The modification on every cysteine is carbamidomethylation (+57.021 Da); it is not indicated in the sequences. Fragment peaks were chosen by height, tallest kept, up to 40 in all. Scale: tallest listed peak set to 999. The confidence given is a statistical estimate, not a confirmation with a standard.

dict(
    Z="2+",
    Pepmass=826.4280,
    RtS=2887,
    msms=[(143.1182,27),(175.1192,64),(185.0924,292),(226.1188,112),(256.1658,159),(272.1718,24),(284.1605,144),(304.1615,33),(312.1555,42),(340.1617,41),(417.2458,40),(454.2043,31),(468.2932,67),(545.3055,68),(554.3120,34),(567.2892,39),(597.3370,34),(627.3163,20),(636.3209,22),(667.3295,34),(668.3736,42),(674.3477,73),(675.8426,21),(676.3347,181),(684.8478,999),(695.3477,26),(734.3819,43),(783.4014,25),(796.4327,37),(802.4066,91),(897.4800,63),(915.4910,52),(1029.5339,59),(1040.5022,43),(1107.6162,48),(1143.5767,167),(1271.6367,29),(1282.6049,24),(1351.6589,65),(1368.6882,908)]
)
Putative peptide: (ac)-AAVPQNNLQEQLER, probability 0.99
Calculated monoisotopic mass: 1650.8325 Da
Explained intensity: 89%
Taxon: Homo sapiens
Stretches of unproven order: A1-A2
Assigned peaks: y1 +R = 175.1192, y2 +E = 304.1615, y3 +L = 417.2458, y4 +Q = 545.3055, y5 +E = 674.3477, y6 +Q = 802.4066, y7 +L = 915.4910, y8 +N = 1029.5339, y9 +N = 1143.5767, y10 +Q = 1271.6367, y10(2+) = 636.3209, y11 +P = 1368.6882, y11(2+) = 684.8478, y12(2+) +V = 734.3819, b2 +(ac)-AA = 185.0924, b3 +V = 284.1605, y7-H2O = 897.4800, y10-H2O(2+) = 627.3163, y11-NH3 = 1351.6589, y11-H2O(2+) = 675.8426, y11-NH3(2+) = 676.3347, a3 = 256.1658, internal-PQ = 226.1188, internal-PQN = 340.1617, internal-PQNN = 454.2043, internal-PQNNL = 567.2892, internal-PQNNLQ = 695.3477

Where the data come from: Organism of origin: Homo sapiens. Recorded for this sample: strain: U2OS; material: cells; method: Q Exactive HF; fraction: F2. Proteins were cut into peptides with trypsin. Fragmentation was done with HCD.